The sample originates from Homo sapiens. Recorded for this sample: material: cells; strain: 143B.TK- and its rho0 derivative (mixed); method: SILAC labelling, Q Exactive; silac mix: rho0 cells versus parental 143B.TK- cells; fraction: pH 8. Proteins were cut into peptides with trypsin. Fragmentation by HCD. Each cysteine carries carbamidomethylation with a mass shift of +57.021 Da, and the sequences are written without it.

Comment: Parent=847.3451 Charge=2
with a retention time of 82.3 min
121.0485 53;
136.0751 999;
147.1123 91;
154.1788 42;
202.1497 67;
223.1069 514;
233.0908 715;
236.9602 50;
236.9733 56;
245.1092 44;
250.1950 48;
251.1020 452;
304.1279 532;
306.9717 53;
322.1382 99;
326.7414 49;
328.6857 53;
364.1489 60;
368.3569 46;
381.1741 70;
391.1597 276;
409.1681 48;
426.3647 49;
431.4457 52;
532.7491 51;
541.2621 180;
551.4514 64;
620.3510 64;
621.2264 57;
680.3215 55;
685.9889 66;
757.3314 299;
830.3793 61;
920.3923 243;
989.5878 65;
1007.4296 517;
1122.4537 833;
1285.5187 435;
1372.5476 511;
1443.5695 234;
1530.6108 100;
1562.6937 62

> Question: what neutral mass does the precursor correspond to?
That works out to 1692.676 Da: (m/z − 1.00728) × 2.

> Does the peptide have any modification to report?
The answer is no.

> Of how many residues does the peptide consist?
It has 15 residues.

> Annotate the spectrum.
147.11 (y1), 541.26 (y5), 757.33 (y7), 920.39 (y8), 1007.43 (y9), 1122.45 (y10), 1285.52 (y11), 1372.55 (y12), 1443.57 (y13), 1530.61 (y14), 251.10 (b2), 322.14 (b3), 409.17 (b4), 233.09 (b2-H2O), 304.13 (b3-H2O), 391.16 (b4-H2O), 223.11 (a2), 381.17 (a4), 136.08 (imm. Y)

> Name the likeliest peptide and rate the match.
YSASYDSYSESSGYK
Certainty: 99%

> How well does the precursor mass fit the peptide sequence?
We calculate m/z 847.3468, so the error is -2.1 ppm.

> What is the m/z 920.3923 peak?
m/z 920.3923 = y8; the last 8 residues (YSESSGYK), charge 1+.

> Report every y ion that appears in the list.
y1, y5, y7, y8, y9, y10, y11, y12, y13 and y14.

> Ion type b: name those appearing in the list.
b2, b3 and b4.